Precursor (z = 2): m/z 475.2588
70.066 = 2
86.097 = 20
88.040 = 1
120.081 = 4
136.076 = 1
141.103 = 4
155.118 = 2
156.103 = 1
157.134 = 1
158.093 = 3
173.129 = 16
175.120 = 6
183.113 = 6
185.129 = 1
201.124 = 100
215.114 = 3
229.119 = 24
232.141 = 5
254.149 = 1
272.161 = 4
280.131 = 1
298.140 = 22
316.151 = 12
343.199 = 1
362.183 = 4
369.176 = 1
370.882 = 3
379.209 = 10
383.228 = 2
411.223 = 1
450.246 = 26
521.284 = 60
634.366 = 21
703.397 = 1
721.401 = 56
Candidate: DLSLAAFGR
Match confidence: confident
Calculated monoisotopic mass: 948.5029 Da
Share of listed intensity explained: 91%
Bond coverage: 7 of 8
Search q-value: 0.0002
From protein: Adenosylhomocysteinase (BJF96_g5168, A0A2J8F7L7)
Protein positions: 12-20
Protein's organism: Verticillium dahliae
Precursor neutral mass: 948.503 Da
Specificity: one end was not made by the enzyme
Marked peaks: L/I immonium at 86.097; a1 at 88.040; F immonium at 120.081; internal LA-CO at 157.134; y1-NH3 at 158.093; y1 at 175.120; internal LA at 185.129; a2 at 201.124; y2-NH3 at 215.114; b2 at 229.119; y2 at 232.141; internal SLA-H2O at 254.149; internal SLA at 272.161; b3-H2O at 298.140; b3 at 316.151; internal SLAA at 343.199; y3-NH3 at 362.183; y3 at 379.209; b4-H2O at 411.223; y4 at 450.246; y5 at 521.284; y6 at 634.366; y7 at 721.401

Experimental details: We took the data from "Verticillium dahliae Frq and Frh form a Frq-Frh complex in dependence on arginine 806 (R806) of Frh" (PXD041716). The sample analysed here came from Verticillium dahliae JR2. Conditions of this sample: strain: JR2; material: mycelium; medium: simulated xylem medium; time: 2 days; extract: GFP pull-down eluate. The digesting enzyme was trypsin. Data acquired on Q Exactive HF. Where isotope peaks gave a fragment's charge, it was converted to its singly charged m/z.